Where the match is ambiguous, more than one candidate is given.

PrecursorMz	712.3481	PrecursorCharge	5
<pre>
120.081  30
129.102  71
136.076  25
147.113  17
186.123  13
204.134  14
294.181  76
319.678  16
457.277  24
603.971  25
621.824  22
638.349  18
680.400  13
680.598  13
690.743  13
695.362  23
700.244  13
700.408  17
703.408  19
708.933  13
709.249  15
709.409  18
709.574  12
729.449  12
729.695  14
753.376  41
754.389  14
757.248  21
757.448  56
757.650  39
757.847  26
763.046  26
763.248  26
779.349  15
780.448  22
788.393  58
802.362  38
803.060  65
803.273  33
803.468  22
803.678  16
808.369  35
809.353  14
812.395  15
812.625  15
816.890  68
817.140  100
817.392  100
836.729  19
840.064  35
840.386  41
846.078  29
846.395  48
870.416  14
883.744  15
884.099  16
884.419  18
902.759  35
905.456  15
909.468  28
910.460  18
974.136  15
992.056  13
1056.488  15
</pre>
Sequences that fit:
* LRDESGRIVSEFADYEEDHSSLLGVDTKDFK | 0.90
Chemical formula: C154H237N41O56
Error: +2.3 ppm
Bond coverage: 12 of 30
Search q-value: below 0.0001
Protein match: DUF3313 domain-containing protein (Amuc_2147, B2UPS7)
Protein's organism: Akkermansia muciniphila
Order not shown by the fragments: L1-E11, A13-D14, Y15-D18, H19-S20, T27-D29
Peaks accounted for: 120.081 imm(F) | 129.102 y1-H2O | 136.076 imm(Y) | 147.113 y1 | 294.181 y2 | 319.678 y5 2+ | 621.824 b11 2+ | 638.349 y5 | 695.362 b12 2+ | 708.933 p-NH3 5+ | 753.376 y6 | 779.349 b20 3+ | 788.393 b14 2+ | 808.369 b21 3+ | 883.744 b23 3+ | 902.759 b24 3+ | 909.468 y8 | 910.460 b8-NH3 | 974.136 b26 3+ | 1056.488 b18 2+

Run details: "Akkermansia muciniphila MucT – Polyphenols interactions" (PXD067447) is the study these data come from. The sample was taken from Akkermansia muciniphila ATCC BAA-835. Conditions of this sample: strain: MucT (ATCC BAA-835); material: cells; medium: basal medium; treatment: vehicle control; time: 21 h. The enzyme used for digestion was trypsin. The peptide ions were fragmented by HCD; the mass spectrometer was Orbitrap Exploris 480.